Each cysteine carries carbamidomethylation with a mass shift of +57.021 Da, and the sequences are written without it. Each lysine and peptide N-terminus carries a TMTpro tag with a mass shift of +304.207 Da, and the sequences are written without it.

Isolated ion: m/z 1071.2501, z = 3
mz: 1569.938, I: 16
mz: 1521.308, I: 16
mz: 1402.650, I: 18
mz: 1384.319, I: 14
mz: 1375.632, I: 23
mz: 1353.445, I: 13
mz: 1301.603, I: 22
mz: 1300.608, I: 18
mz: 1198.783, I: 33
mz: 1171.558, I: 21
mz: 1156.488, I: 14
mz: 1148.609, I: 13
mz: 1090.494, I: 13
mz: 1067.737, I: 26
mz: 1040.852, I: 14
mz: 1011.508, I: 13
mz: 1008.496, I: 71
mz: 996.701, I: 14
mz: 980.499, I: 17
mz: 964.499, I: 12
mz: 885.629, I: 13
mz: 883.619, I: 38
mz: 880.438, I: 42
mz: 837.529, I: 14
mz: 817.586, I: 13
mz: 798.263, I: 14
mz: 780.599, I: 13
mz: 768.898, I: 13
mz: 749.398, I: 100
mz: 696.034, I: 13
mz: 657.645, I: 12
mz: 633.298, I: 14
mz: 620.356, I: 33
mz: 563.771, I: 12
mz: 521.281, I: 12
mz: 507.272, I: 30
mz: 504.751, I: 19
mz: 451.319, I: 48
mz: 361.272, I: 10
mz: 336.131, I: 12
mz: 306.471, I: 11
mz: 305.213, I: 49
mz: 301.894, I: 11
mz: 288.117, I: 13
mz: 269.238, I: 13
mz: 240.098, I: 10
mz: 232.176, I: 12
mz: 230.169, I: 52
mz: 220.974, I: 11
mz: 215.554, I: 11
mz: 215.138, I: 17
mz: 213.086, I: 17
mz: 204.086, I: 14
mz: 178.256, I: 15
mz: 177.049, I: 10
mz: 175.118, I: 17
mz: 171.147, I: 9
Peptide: SDLEMQYETLQEELMALKK 99%
Mods: only the fixed ones
Mass error: -1.7 ppm
Cleavages seen: 13 of 18
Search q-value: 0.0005
Species: Homo sapiens
Measured neutral mass: 3210.728 Da
Interpreted peaks: b4 (749.398) | b6 (1008.496) | intact tag (305.213) | y1 (451.319) | b5 (880.438) | y2 (883.619) | y5 (1198.783) | b3 (620.356) | b2 (507.272) | y4 (1067.737) | b8 M+1 (1301.603) | b7 (1171.558) | b8 (1300.608) | internal-TL (215.138) | a6 (980.499) | y8 (1569.938) | y3 (996.701)

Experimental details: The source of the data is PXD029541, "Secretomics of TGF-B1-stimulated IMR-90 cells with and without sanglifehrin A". Biological source: Homo sapiens. The sample: strain: IMR-90; material: lung fibroblast culture supernatant (secretome); method: TMT multiplexed, Orbitrap Fusion Lumos; extract: tryptic peptides. The digesting enzyme was trypsin.